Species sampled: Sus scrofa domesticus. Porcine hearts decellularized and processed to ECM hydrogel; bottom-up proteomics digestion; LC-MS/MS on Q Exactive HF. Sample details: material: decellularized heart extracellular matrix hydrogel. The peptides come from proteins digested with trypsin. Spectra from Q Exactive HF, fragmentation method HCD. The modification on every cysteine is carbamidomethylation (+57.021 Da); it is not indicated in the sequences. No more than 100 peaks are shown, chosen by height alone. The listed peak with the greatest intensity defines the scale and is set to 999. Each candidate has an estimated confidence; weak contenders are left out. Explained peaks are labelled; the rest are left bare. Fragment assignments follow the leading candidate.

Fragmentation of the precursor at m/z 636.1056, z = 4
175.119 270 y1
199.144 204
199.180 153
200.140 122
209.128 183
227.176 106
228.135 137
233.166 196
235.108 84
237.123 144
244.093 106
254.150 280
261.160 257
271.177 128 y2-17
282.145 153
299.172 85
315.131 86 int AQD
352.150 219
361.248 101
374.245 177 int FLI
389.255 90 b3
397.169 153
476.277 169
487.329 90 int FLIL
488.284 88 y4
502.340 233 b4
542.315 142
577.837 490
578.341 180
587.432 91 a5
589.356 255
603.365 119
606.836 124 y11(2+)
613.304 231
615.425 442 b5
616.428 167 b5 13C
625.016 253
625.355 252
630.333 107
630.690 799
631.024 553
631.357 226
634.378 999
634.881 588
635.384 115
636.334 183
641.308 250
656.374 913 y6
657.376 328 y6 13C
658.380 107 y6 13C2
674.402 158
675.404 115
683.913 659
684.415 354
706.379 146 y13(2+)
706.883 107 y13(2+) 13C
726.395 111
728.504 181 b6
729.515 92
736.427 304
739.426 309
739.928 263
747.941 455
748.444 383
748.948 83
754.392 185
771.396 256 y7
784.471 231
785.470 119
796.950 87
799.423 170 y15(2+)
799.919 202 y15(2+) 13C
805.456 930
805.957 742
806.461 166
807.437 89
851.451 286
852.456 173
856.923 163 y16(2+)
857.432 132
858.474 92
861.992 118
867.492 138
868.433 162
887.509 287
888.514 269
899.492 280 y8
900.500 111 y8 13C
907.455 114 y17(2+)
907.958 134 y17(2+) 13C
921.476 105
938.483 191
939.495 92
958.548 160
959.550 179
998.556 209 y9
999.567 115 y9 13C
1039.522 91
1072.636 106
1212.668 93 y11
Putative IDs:
  KFLILITDGEAQDVVKDPAEALR - 99%
Modified residues: none | Calculated mass: 2540.3850 Da | Explained intensity: 25% | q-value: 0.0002 | Observed mass: 2540.393 Da | Stretches of unproven order: K1-L3, G9-E10, A11-Q12, D13-V14, P18-A19, E20-L22
Probable second peptide in the scan: LNEHFLNTSDFLDTIK (3+, m/z 636.33): b2 228.135, y5 589.356, b5 641.308, y6 736.427, b6 754.392, y7 851.451, b7 868.433, y8 938.483